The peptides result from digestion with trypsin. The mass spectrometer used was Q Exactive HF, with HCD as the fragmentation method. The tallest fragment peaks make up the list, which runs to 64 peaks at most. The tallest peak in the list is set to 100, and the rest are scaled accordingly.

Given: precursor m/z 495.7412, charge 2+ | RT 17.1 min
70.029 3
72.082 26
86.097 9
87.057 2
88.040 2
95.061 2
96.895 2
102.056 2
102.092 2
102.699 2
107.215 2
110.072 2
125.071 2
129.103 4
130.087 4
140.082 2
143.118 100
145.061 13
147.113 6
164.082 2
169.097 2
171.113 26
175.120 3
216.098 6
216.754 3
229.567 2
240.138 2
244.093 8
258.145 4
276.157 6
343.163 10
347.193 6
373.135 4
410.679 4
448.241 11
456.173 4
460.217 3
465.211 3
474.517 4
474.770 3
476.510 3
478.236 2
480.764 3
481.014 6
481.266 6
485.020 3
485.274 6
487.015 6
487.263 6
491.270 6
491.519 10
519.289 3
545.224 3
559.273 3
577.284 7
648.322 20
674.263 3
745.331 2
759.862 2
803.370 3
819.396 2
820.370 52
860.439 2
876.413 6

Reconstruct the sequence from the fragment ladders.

The neutral mass calculated from the precursor m/z 495.7412 and charge 2+ is 989.468 Da.

y series, reading in from the C-terminus, initial value water plus a proton (19.018):
y1 147.113: +128.095 = K
y2 276.157: +129.044 = E
y3 347.193: +71.036 = A
y4 448.241: +101.048 = T
y5 577.284: +129.043 = E
y6 648.322: +71.038 = A
y7 820.370: +172.048 = D(+57.02)
From: last y ion; to: whole peptide (MH+); difference: 170.11 = a gap (could be A + V, or G + L/I, in either order)

b ladder, read from the N-terminal end, beginning with a proton (1.007):
b2 171.113: +170.106 = a gap (could be A + V, or G + L/I, in either order)
b3 343.163: +172.050 = D(+57.02)

Combined: [170.106 Da]D(cam)AETAEK. These steps give only the mass of each gap.

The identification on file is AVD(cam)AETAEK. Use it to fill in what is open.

Gap 170.106 -> AV (170.106)
Calculated mass 989.467 Da; observed 989.468 Da.

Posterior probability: 0.90
Peak annotations:
- V immonium, 72.082
- E immonium, 102.056
- y(1)-H2O, 129.103
- y(1)-NH3, 130.087
- a(2), 143.118
- y(1), 147.113
- b(2), 171.113
- int(D(cam)A-CO), 216.098
- int(D(cam)A), 244.093
- y(2)-H2O, 258.145
- y(2), 276.157
- b(3), 343.163
- y(3), 347.193
- int(D(cam)AE), 373.135
- y(4), 448.241
- y(5)-H2O, 559.273
- y(5), 577.284
- y(6), 648.322
- y(7), 820.370